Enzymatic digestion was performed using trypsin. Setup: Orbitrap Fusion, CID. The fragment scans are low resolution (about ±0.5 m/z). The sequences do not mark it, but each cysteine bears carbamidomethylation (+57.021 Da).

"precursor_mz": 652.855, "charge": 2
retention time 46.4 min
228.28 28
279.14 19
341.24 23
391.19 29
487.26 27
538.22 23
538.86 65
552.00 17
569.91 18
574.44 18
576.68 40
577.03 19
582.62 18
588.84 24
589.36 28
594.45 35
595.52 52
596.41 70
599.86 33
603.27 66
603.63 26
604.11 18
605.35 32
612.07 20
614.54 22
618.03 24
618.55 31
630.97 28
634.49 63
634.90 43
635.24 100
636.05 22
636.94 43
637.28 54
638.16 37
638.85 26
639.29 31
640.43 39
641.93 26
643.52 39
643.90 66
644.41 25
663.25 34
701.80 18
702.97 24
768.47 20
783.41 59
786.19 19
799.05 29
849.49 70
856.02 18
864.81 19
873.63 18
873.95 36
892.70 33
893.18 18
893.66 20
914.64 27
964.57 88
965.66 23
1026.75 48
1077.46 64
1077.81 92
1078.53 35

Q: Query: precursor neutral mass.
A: The expression (m/z − 1.00728) × 2 evaluates to 1303.695 Da.

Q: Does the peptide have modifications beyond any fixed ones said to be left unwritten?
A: None to report.

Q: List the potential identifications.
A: VKIDWSNAPFK [0.99]

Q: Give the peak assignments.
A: 1077.81: y9 | 964.57: y8 | 849.49: y7 | 643.90: p-H2O^2+ | 576.68: y5 | 663.25: y6 | 391.19: y3 | 228.28: b2 | 914.64: b8 | 603.63: y10^2+ | 965.66: y8 iso1 | 341.24: b3

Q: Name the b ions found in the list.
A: b2, b3 and b8.

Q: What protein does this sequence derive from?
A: Xyloglucan endotransglucosylase/hydrolase protein 14 (XTH14, Q9ZSU4), residues 205 to 215.

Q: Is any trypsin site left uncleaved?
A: 1 in total, after K2.